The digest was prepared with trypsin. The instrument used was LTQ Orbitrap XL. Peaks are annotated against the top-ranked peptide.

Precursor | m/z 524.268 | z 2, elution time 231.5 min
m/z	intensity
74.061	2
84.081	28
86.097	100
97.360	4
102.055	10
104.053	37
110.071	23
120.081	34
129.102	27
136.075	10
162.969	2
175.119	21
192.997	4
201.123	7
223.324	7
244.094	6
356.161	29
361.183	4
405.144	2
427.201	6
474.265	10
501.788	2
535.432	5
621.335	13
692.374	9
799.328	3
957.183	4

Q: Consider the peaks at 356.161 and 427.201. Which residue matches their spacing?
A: The spacing of 71.040 matches alanine (A), whose residue mass is 71.037.

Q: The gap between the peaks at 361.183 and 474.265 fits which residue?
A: The peaks are 113.082 apart, matching leucine or isoleucine (L/I) with residue mass 113.084.

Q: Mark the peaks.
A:
86.097 → imm. L/I
102.055 → imm. E
104.053 → imm. M
120.081 → imm. F
175.119 → y1
356.161 → b3
361.183 → y3
427.201 → b4
474.265 → y4
621.335 → y5
692.374 → y6

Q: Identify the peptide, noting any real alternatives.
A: [-17.0265]-QLMAFLGER
ID confidence: 99%
Alternatives: none

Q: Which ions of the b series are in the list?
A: b3 and b4.

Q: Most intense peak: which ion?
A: The peak at m/z 86.097 belongs to imm. L/I, i.e. the immonium ion of leucine or isoleucine.

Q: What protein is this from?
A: DNA helicase RecQ (recQ, Q88EE9), residues 218 to 226.